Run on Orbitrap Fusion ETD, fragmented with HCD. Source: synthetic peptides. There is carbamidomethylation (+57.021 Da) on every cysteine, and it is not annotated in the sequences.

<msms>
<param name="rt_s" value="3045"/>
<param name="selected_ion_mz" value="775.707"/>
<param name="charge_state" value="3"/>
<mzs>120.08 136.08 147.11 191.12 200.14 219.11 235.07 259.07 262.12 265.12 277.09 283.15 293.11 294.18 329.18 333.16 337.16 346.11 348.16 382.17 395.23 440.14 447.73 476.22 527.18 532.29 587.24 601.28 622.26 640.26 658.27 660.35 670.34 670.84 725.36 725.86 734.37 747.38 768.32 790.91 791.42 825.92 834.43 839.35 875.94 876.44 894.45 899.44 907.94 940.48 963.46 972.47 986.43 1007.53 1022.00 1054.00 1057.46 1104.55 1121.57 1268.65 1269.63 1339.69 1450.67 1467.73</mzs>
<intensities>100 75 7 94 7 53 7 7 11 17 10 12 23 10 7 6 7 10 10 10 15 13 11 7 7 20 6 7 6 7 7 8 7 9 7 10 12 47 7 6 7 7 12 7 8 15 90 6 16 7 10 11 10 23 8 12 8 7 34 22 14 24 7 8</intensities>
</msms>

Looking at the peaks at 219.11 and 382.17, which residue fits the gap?
Measured gap 163.06 versus residue mass 163.06: a match to tyrosine (Y).

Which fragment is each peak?
mz,ion
120.08,Imm-F
136.08,Imm-Y
147.11,y1
191.12,a2
219.11,b2
235.07,int(M(ox)S)
259.07,int(EM(ox)-H2O)
262.12,int(FN)
265.12,int(YE-CO)
277.09,int(EM(ox))
293.11,int(YE)
294.18,y2
329.18,int(SLQ)
333.16,int(AFN)
348.16,int(M(ox)SL)
382.17,b3
395.23,y3
440.14,int(YEM(ox))
447.73,y7++
476.22,int(M(ox)SLQ)
527.18,int(YEM(ox)S)
532.29,y4
670.34,y11++
670.84,y11++ 13C
725.36,y12-H2O++
725.86,y12-NH3++
734.37,y12++
747.38,y6
790.91,y13++
791.42,y13++ 13C
825.92,y14-NH3++
834.43,y14++
875.94,y15-CH4SO++
876.44,y7-H2O
894.45,y7
899.44,y15-NH3++
907.94,y15++
940.48,y16-CH4SO++
963.46,y16-H2O++
972.47,y16++
986.43,b8
1007.53,y8
1022.00,y17-CH4SO++
1054.00,y17++
1057.46,b9
1104.55,y9-NH3
1121.57,y9
1268.65,y10
1269.63,y10 13C
1339.69,y11
1467.73,y12

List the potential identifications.
- AFYEM(ox)SLQAFNIFSQHTFK | 99%

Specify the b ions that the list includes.
b2, b3, b8 and b9.

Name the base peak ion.
Assignment for m/z 120.08: Imm-F, i.e. the immonium ion of phenylalanine.

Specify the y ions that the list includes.
y1, y2, y3, y4, y6, y7, y8, y9, y10, y11, y12, y13, y14, y15, y16 and y17.

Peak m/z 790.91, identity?
The ion y13++ accounts for m/z 790.91: the last 13 residues (LQAFNIFSQHTFK), charge 2+.